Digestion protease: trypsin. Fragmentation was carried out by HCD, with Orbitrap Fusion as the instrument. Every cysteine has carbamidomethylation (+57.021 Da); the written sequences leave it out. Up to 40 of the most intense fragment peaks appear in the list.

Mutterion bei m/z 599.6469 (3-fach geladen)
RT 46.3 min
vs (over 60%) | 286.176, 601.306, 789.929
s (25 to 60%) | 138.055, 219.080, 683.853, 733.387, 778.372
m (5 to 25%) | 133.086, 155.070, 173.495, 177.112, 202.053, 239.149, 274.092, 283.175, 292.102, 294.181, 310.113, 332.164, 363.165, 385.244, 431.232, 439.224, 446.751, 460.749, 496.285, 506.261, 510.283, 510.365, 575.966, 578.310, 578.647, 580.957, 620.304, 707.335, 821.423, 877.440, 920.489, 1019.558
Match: AM[Oxidation]IVFDKVVASNPDFK 99%
Modifications: oxidation on M2; Calculated monoisotopic mass: 1795.9179 Da; Precursor error: +0.6 ppm; Backbone bonds with an ion: 11 of 15; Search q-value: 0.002
Peak assignments: 219.080 [b2], 294.181 [y2], 332.164 [b3], 431.232 [b4], 439.224 [y8++], 460.749 [b8++], 506.261 [y4], 510.283 [b9++], 575.966 [y15+++], 578.310 [prec-CH4SO+++], 578.647 [prec-CH4SO+++ iso1], 620.304 [y5], 683.853 [y12++], 707.335 [y6], 733.387 [y13++], 778.372 [y7], 789.929 [y14++], 821.423 [b7], 877.440 [y8], 920.489 [b8], 1019.558 [b9]